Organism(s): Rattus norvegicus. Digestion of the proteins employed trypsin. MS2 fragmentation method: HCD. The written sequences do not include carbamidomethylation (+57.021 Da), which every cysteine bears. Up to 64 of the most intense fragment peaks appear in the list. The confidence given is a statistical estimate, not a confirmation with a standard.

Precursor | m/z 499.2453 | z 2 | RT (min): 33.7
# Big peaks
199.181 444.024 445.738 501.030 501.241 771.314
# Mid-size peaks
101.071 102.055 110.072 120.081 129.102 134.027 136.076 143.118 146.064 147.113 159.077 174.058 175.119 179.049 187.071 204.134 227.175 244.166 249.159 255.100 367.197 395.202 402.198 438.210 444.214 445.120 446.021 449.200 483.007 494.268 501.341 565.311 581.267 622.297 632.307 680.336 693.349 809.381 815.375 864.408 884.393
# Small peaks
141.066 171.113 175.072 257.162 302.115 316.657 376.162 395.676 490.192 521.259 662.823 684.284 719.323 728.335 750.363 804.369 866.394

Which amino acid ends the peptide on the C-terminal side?
K (lysine).

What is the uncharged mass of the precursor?
Subtract 1.00728 from the m/z and multiply the result by 2: 996.476 Da.

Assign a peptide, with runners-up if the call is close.
ILSSDDYGK
ID confidence: firm

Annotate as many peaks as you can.
- y7, 771.314
- a2, 199.181
- b2, 227.175
- y8, 884.393
- y1-H2O, 129.102
- y3, 367.197
- Imm-Y, 136.076
- y2, 204.134
- y1, 147.113
- y6, 684.284
- y8-H2O, 866.394

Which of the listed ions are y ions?
y1, y2, y3, y6, y7 and y8.

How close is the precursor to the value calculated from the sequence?
Calculated m/z: 499.2455; error: -0.3 ppm.

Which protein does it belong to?
Spectrin beta chain (Sptbn1, A6JQC5), residues 660 to 668.

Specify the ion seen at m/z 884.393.
That peak, m/z 884.393, is y8: the last 8 residues (LSSDDYGK), charge 1+.